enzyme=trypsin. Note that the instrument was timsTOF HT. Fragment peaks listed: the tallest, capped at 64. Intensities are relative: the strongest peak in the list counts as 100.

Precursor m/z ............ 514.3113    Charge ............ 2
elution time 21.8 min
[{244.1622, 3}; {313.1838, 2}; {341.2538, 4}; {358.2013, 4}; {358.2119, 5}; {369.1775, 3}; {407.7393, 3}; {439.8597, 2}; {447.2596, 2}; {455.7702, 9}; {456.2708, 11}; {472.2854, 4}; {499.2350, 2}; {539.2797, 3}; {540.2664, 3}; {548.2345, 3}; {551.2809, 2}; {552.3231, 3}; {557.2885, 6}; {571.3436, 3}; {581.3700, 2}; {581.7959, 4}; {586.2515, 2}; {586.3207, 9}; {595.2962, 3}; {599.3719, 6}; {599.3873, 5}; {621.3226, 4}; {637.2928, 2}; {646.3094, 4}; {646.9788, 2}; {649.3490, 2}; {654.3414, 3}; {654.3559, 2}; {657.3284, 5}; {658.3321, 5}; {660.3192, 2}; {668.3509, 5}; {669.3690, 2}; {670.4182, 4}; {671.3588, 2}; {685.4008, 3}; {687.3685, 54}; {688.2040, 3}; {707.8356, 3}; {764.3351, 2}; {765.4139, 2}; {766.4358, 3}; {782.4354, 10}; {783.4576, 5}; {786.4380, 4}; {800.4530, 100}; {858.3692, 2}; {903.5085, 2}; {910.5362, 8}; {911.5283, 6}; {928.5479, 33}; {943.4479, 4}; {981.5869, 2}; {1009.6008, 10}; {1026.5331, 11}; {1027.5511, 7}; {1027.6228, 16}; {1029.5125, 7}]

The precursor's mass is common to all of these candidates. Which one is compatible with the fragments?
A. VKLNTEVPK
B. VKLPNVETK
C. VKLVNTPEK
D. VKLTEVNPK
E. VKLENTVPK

D fits best.

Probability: 0.99
Assigned peaks: y2 = 244.1622, b3 = 341.2538, y3 = 358.2119, y8-H2O²⁺ = 455.7702, y8-NH3²⁺ = 456.2708, b5 = 571.3436, y5 = 586.3207, y6-H2O = 669.3690, b6 = 670.4182, y6 = 687.3685, b7-H2O = 766.4358, y7-H2O = 782.4354, y7 = 800.4530, y8-H2O = 910.5362, y8-NH3 = 911.5283, y8 = 928.5479, p = 1027.6228